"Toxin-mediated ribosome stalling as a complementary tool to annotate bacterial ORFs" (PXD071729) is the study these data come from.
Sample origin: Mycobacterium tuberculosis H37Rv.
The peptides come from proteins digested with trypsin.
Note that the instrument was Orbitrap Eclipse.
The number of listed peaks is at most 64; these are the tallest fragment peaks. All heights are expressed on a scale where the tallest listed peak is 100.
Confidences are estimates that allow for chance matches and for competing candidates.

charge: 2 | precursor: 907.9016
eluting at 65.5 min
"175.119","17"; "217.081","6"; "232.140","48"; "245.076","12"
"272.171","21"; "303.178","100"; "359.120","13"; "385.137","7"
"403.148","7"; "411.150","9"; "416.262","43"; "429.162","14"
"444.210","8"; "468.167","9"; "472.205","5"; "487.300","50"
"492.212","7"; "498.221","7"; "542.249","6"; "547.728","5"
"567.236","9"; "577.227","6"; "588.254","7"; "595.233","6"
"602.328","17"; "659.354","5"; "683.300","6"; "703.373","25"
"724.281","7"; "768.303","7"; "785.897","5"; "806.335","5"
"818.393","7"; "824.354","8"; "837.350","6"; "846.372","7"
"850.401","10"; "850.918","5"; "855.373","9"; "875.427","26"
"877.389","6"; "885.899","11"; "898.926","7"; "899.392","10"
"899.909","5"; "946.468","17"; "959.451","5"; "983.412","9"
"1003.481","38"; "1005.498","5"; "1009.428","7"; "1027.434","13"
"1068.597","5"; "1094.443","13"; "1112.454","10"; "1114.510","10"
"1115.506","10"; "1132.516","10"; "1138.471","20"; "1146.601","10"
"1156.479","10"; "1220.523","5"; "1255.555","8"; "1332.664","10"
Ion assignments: y1 = 175.119 | y2 = 232.140 | y3 = 303.178 | y4 = 416.262 | y5 = 487.300 | y6 = 602.328 | y7 = 703.373 | y8 = 818.393 | y9 = 875.427 | y10 = 946.468 | y11 = 1003.481 | y12 = 1156.479 | y13 = 1255.555 | y17(2+) = 850.401 | b2 = 245.076 | b11 = 1112.454 | y12-18 = 1138.471 | b4-18 = 429.162 | b5-18 = 542.249 | b11-18 = 1094.443 | a2 = 217.081 | precursor-17(2+) = 899.392 | internal DTDA = 403.148
Top hit: DETTIVEGAGDTDAIAGR with an aluminium ion in place of three protons (+23.958 Da); the site is not settled (0.90)